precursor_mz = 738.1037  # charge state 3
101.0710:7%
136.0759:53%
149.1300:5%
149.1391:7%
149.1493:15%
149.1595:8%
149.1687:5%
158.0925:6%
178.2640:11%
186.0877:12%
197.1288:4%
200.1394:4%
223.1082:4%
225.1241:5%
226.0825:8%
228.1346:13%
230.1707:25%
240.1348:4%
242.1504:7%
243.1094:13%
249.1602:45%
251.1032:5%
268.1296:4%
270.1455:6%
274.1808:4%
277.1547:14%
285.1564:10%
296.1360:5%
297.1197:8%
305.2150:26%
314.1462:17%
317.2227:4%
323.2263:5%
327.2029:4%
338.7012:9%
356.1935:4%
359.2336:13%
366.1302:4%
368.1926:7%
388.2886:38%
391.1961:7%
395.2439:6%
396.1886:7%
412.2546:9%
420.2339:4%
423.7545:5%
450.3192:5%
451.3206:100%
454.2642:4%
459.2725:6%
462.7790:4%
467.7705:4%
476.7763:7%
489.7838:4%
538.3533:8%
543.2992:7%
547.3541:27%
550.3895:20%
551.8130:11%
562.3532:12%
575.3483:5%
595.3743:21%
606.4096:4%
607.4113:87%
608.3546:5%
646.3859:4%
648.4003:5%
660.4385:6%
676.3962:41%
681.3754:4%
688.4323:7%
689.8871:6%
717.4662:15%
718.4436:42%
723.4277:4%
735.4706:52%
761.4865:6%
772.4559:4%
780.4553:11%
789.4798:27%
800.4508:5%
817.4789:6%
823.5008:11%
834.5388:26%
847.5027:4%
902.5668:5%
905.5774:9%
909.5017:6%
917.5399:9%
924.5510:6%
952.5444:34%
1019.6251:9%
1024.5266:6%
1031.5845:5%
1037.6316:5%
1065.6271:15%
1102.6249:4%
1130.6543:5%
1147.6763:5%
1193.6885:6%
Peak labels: {"101.07": "immonium Q", "136.08": "immonium Y", "158.09": "NA-CO internal", "186.09": "NA internal", "200.14": "IN-CO internal", "228.13": "IN internal", "242.15": "IQ internal", "243.11": "QN internal", "249.16": "a2", "277.15": "b2", "285.16": "NAV internal", "305.22": "tag ion", "314.15": "QNA internal", "356.19": "IQN internal", "391.20": "b3", "412.25": "b4++", "451.32": "y1", "467.77": "b5-H2O++", "476.78": "b5++", "547.35": "NK[TMTpro] internal", "550.39": "y2", "562.35": "K[TMTpro]E internal", "607.41": "y3", "660.44": "INK[TMTpro] internal", "676.40": "NK[TMTpro]E internal", "681.38": "b9-NH3++", "689.89": "b9++", "718.44": "y4-NH3", "735.47": "y4", "789.48": "INK[TMTpro]E internal", "823.50": "b4", "834.54": "y5", "905.58": "y6", "924.55": "a5", "952.54": "b5", "1019.63": "y7", "1037.63": "a6", "1065.63": "b6", "1130.65": "y8-NH3", "1147.68": "y8", "1193.69": "b7"}
Rank 1: YINK[TMTpro]EIQNAVQGVK[TMTpro]
Reliability: high
Not ruled out: none
Mods: a TMTpro tag on K4 and a TMTpro tag on K14
Chemical formula: C87[13C]14H168N22[15N]4O28
Theoretical neutral mass: 2211.2872 Da
Matched intensity: 66%
Cleavages seen: 12 of 13
Protein: Clusterin (Clu, Q06890)
Neutral mass: 2211.289 Da
Residues the ladder does not order: Y1-I2

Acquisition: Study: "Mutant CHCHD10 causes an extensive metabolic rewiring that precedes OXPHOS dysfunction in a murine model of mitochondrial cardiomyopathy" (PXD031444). Source organism: Mus musculus. Experimental condition: material: heart. The sample was digested using trypsin. Peptides were fragmented with HCD and the spectra were recorded on Orbitrap Fusion Lumos.